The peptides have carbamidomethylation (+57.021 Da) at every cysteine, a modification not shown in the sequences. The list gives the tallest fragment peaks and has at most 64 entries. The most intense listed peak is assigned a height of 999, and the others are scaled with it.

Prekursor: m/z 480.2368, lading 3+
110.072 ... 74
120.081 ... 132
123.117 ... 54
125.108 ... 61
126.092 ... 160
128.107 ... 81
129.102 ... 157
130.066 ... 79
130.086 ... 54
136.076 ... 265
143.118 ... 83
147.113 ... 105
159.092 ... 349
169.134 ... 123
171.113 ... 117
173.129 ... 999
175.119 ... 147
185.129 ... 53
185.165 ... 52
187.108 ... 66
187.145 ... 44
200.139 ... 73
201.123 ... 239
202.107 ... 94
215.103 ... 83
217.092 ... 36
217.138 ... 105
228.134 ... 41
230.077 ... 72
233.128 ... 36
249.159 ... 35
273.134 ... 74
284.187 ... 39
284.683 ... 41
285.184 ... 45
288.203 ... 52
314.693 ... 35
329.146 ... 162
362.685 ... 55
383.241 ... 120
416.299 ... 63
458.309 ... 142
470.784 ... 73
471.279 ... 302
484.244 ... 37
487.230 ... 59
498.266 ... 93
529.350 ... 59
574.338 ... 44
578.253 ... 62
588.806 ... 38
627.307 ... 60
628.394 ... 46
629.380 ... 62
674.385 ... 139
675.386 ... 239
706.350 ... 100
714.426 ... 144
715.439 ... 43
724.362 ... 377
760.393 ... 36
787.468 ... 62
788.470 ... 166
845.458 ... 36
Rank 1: SIVDNWPEN[Deamidated]HVK - near certain
Mods: deamidation on N9
Elemental formula: C64H95N17O21
Share of listed intensity explained: 42%
Source protein: NAD-dependent malic enzyme, mitochondrial (Me2, Q99KE1)
Location: 145-156
Order not shown by the fragments: S1-I2, V3-W6, H10-V11
Fragment annotation:
110.072 → Imm-H
129.102 → y1-H2O
130.086 → y1-NH3
147.113 → y1
159.092 → Imm-W
173.129 → a2
201.123 → b2
329.146 → internal-VDN
362.685 → y6²⁺
383.241 → y3
498.266 → y4
578.253 → internal-PEN[Deamidated]HV
627.307 → y5
706.350 → y6-H2O
724.362 → y6

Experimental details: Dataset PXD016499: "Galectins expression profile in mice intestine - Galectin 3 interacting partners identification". Organism: Mus musculus. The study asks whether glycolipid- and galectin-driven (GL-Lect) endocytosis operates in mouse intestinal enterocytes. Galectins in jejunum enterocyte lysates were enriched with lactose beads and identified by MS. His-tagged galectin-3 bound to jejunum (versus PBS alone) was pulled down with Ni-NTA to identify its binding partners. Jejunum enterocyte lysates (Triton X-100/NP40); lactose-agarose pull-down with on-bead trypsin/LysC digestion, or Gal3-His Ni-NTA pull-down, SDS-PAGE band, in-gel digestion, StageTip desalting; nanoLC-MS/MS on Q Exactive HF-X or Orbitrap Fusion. The peptides result from digestion with trypsin. Frag. method: HCD.